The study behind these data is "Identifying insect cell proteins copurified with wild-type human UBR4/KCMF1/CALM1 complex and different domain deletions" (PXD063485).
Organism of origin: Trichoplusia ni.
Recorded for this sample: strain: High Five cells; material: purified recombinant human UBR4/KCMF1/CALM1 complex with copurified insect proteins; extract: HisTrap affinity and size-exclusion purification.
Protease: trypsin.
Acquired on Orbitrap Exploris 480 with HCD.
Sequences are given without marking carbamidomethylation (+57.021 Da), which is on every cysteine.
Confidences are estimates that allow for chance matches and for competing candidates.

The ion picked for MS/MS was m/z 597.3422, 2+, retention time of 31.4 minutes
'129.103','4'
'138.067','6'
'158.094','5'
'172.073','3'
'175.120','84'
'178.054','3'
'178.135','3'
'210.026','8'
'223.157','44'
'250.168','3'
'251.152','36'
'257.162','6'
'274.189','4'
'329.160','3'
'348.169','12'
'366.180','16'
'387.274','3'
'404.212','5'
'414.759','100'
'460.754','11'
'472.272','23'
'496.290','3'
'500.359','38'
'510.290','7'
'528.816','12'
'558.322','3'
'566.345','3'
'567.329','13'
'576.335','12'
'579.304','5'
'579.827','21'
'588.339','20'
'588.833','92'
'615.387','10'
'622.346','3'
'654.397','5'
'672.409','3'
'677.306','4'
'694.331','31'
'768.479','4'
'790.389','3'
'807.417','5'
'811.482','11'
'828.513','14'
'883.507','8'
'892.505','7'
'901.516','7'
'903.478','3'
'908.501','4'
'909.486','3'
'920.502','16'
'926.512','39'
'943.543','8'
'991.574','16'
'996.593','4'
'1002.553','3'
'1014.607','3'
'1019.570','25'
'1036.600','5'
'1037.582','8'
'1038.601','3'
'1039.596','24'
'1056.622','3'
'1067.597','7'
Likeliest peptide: HLDGRDLLVR
Assignment confidence: confident
Modifications: none; Intensity explained: 83%; Bonds covered: 8 of 9; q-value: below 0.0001; From protein: DnaJ homolog subfamily A member 2-like (LOC113501015, A0A7E5WAV9); Location: 282-291; Taxon: Trichoplusia ni; Observed mass: 1192.670 Da
Annotated peaks:
y7++	414.759
precursor-NH3++	588.833
y1	175.120
a2	223.157
y8-NH3	926.512
y4	500.359
b2	251.152
b6	694.331
b9	1019.570
y9-NH3	1039.596
y8++	472.272
precursor-H2O++	588.339
a9	991.574
b3	366.180
b8	920.502
y7	828.513
y9++	528.816
b3-H2O	348.169
b8++	460.754
y7-NH3	811.482
y5	615.387
y8	943.543
a8	892.505
b9++	510.290
y2-NH3	257.162
b7	807.417
b5	579.304
y1-NH3	158.094
b7++	404.212
b6-NH3	677.306
y2	274.189
y3	387.274
b8-NH3	903.478
b9-NH3	1002.553
y9	1056.622
b7-NH3	790.389
internal-DGR	329.160